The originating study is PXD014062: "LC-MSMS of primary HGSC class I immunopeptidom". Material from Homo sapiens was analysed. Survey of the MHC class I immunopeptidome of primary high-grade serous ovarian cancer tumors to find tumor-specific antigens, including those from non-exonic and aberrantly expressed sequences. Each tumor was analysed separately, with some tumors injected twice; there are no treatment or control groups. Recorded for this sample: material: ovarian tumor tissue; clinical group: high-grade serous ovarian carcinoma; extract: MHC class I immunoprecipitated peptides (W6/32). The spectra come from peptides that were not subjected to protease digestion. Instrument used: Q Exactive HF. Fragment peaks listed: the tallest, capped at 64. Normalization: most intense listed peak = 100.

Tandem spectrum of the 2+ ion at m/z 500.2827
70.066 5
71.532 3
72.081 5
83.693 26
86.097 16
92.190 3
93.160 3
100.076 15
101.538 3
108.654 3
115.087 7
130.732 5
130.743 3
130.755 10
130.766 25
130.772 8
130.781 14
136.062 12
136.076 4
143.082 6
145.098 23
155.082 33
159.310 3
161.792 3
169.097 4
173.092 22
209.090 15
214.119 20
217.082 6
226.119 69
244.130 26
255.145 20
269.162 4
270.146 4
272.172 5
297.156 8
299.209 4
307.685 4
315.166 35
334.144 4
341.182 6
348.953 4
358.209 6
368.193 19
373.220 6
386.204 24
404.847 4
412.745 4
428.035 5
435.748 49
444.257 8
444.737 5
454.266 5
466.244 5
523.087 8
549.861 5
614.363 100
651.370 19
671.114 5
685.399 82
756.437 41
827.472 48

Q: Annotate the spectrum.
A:
70.07 → imm. P
86.10 → imm. L/I
115.09 → internal AA-CO
143.08 → internal AA
145.10 → a2
155.08 → b2-H2O
173.09 → b2
214.12 → internal AAA
226.12 → b3-H2O
244.13 → b3
255.15 → y2-NH3
270.15 → internal ATP
272.17 → y2
297.16 → b4-H2O
307.69 → y6^2+
315.17 → b4
358.21 → a5
368.19 → b5-H2O
373.22 → y3
386.20 → b5
444.26 → y4
614.36 → y6
685.40 → y7
756.44 → y8
827.47 → y9

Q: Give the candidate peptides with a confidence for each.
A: ATAAAIGATPR - 0.99

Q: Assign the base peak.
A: m/z 614.363 is labelled y6, which refers to the last 6 residues (IGATPR), charge 1+.